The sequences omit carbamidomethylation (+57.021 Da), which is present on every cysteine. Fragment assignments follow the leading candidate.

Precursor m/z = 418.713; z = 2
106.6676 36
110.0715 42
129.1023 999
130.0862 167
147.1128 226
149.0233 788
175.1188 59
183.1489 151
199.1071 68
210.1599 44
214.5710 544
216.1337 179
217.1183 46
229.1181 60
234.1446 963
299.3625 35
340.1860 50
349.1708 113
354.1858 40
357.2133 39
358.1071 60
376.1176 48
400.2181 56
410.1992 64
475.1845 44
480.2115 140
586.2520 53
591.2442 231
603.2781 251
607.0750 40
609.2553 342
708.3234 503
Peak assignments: [(147.1128, "y1"), (234.1446, "y2"), (349.1708, "y3"), (480.2115, "y4"), (609.2553, "y5"), (708.3234, "y6"), (357.2133, "b3"), (603.2781, "b5"), (129.1023, "y1-H2O"), (130.0862, "y1-NH3"), (216.1337, "y2-H2O"), (217.1183, "y2-NH3"), (591.2442, "y5-H2O"), (210.1599, "b2-H2O"), (340.1860, "b3-NH3"), (586.2520, "b5-NH3"), (410.1992, "p-NH3 2+"), (229.1181, "int. VE"), (358.1071, "int. EMD-H2O"), (376.1176, "int. EMD"), (475.1845, "int. VEMD")]
Likeliest peptide: KVEMDSK
Chance of being right: 0.99
PTMs: none; Intensity explained: 71%; Order not fixed by the main ion series: none

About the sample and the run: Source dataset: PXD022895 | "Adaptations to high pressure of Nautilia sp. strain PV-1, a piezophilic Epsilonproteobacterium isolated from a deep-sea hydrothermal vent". Organism: Nautilia sp. PV-1. Conditions of this sample: strain: PV-1; material: cells; genome: NZ_CP026530. Enzymatic digestion was performed using trypsin. Spectra from Q Exactive HF.